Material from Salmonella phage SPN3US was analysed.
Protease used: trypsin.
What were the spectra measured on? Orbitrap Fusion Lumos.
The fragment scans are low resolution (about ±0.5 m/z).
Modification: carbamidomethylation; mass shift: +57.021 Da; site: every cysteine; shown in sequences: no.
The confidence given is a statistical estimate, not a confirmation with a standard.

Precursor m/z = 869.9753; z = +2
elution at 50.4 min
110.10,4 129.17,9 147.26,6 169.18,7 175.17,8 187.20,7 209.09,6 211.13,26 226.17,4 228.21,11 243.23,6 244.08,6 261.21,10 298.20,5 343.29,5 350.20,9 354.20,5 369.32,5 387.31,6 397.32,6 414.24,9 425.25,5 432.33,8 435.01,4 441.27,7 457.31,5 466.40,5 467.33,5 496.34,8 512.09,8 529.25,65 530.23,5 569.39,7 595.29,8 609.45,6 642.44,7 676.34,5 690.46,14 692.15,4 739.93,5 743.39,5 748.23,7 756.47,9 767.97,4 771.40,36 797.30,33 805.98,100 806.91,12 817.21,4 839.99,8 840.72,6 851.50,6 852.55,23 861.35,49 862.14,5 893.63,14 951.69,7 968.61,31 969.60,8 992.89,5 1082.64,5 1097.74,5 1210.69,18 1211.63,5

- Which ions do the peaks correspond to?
  * 147.26 = y1 +K
* 261.21 = y2 +N
* 968.61 = y8
* 1097.74 = y9 +E
* 1210.69 = y10 +I
* 756.47 = y13++ +GED
* 228.21 = b2 +AR
* 414.24 = b4 +GE
* 529.25 = b5 +D
* 642.44 = b6 +I
* 771.40 = b7 +E
* 690.46 = b12++
* 797.30 = b14++ +VN
* 129.17 = y1-H2O
* 243.23 = y2-H2O
* 244.08 = y2-NH3
* 343.29 = y3-NH3
* 211.13 = b2-NH3
* 397.32 = b4-NH3
* 851.50 = b8-NH3
* 743.39 = a7
* 861.35 = prec-H2O++
* 530.23 = b5 isotope
* 969.60 = y8 isotope
* 1211.63 = y10 isotope

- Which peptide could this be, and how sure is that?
  ARGEDIEPLRLEVNK, firm, 99%